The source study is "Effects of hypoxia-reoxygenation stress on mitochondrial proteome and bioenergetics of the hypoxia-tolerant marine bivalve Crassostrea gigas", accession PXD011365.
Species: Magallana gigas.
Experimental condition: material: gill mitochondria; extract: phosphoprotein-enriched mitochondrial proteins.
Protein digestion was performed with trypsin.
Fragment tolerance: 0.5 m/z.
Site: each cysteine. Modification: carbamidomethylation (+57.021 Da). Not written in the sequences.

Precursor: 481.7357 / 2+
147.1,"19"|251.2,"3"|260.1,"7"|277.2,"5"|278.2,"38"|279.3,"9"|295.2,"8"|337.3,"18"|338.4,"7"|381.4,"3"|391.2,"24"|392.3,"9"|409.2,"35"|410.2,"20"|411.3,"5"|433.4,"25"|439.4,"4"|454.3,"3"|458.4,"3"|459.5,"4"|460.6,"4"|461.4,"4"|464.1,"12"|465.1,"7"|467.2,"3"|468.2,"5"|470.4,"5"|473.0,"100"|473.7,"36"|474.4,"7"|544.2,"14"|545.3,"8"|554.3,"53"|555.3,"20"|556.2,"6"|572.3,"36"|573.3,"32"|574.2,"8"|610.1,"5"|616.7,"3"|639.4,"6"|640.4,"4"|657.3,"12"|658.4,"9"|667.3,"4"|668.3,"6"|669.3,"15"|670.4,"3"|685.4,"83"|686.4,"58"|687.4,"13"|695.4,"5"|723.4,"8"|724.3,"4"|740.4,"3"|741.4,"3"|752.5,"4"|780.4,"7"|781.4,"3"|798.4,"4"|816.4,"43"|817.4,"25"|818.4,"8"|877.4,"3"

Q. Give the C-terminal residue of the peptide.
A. K, that is, lysine.

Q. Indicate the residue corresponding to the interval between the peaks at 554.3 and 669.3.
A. A residue mass of 115.0, that of aspartate (D), matches the observed gap of 115.0.

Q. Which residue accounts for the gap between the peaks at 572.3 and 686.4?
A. It works out to 114.1, which fits asparagine (N) (residue mass 114.0).

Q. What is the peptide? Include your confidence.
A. YINYDFK
Confidence in the match: 99%

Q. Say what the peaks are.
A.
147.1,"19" [y_1]|251.2,"3" [?]|260.1,"7" [?]|277.2,"5" [?]|278.2,"38" [?]|279.3,"9" [?]|295.2,"8" [?]|337.3,"18" [?]|338.4,"7" [?]|381.4,"3" [?]|391.2,"24" [b_3]|392.3,"9" [b_3 isotope]|409.2,"35" [y_3]|410.2,"20" [?]|411.3,"5" [?]|433.4,"25" [?]|439.4,"4" [?]|454.3,"3" [?]|458.4,"3" [?]|459.5,"4" [?]|460.6,"4" [?]|461.4,"4" [?]|464.1,"12" [?]|465.1,"7" [?]|467.2,"3" [?]|468.2,"5" [?]|470.4,"5" [?]|473.0,"100" [prec-H2O++]|473.7,"36" [?]|474.4,"7" [?]|544.2,"14" [?]|545.3,"8" [?]|554.3,"53" [b_4]|555.3,"20" [?]|556.2,"6" [?]|572.3,"36" [y_4]|573.3,"32" [?]|574.2,"8" [?]|610.1,"5" [?]|616.7,"3" [?]|639.4,"6" [?]|640.4,"4" [?]|657.3,"12" [?]|658.4,"9" [?]|667.3,"4" [?]|668.3,"6" [y_5-H2O]|669.3,"15" [b_5]|670.4,"3" [b_5 isotope]|685.4,"83" [?]|686.4,"58" [y_5]|687.4,"13" [y_5 isotope]|695.4,"5" [?]|723.4,"8" [?]|724.3,"4" [?]|740.4,"3" [?]|741.4,"3" [?]|752.5,"4" [?]|780.4,"7" [?]|781.4,"3" [?]|798.4,"4" [b_6-H2O]|816.4,"43" [b_6]|817.4,"25" [b_6 isotope]|818.4,"8" [?]|877.4,"3" [?]